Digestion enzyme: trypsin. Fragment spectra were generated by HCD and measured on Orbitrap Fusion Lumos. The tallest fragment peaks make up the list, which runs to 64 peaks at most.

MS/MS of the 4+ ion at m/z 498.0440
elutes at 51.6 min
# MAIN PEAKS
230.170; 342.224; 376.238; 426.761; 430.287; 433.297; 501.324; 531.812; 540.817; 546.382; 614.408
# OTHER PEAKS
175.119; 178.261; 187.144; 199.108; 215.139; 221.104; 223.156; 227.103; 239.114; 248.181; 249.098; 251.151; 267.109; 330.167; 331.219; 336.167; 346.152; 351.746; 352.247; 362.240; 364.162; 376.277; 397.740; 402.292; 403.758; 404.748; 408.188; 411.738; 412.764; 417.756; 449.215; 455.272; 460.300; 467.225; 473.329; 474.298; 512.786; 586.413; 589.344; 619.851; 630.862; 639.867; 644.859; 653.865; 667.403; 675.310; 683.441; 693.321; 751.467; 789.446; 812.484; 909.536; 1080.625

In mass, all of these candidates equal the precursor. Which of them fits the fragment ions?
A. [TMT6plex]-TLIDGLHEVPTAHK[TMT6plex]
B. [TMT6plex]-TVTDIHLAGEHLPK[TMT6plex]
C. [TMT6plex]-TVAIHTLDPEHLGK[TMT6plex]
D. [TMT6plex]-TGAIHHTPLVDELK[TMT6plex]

It's C: [TMT6plex]-TVAIHTLDPEHLGK[TMT6plex].

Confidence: 99%
Ion assignments: 433.297 = y2, 501.324 = b3, 614.408 = b4, 546.382 = y3, 540.817 = b8++, 531.812 = b8-H2O++, 430.287 = b2, 342.224 = y4++, 426.761 = b6++, 376.238 = b5++, 230.170 = whole tag, 417.756 = b6-H2O++, 683.441 = y4, 455.272 = y6++, 376.277 = y1, 331.219 = b1, 586.413 = a4, 364.162 = int(PEH), 467.225 = int(HTLD), 251.151 = int(IH), 473.329 = a3, 223.156 = int(IH-CO), 909.536 = y6, 227.103 = int(PE), 239.114 = int(HT), 644.859 = b10-H2O++, 267.109 = int(EH), 751.467 = b5, 187.144 = int(TL-CO), 474.298 = b7-H2O++, 249.098 = int(EH-H2O), 1080.625 = b8, 221.104 = int(HT-H2O), 653.865 = b10++, 402.292 = a2, 199.108 = int(PE-CO), 346.152 = int(PEH-H2O), 330.167 = int(TLD), 812.484 = y5, 619.851 = y9++, 589.344 = b9++, 215.139 = int(TL), 397.740 = y5-H2O++, 512.786 = y7++